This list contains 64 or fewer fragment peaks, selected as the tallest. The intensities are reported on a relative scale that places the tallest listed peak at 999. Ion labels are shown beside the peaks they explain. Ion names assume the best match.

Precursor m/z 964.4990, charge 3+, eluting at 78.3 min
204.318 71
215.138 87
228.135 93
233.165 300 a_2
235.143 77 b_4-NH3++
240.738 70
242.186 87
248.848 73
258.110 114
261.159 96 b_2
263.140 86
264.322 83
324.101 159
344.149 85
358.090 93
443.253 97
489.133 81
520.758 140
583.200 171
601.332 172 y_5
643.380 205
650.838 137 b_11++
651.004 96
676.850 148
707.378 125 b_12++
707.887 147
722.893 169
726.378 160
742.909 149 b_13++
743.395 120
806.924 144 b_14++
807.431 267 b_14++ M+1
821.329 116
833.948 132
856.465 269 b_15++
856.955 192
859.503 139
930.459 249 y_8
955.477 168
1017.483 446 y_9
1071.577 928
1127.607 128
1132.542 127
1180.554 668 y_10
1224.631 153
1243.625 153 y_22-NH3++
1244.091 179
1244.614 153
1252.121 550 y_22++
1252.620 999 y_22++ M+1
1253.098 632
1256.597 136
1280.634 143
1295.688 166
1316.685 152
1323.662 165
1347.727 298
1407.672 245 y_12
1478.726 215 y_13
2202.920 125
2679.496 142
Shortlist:
- FIKPLSNAYHELAQVYSTNNPSELR, 90%
Elemental formula: C130H199N35O40
Precursor mass error: +4.8 ppm
Backbone bonds with an ion: 10 of 24
Neutral mass: 2890.475 Da
Residues whose order the peaks leave open: F1-I2, P4-E11, T18-N20, P21-R25

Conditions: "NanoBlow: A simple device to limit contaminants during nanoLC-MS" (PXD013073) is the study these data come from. Source species: Mus musculus. The sample: material: brain tryptic digest; dose: 100 ng peptide injected. The peptides come from proteins digested with trypsin. Instrument = Q Exactive; fragmentation = HCD.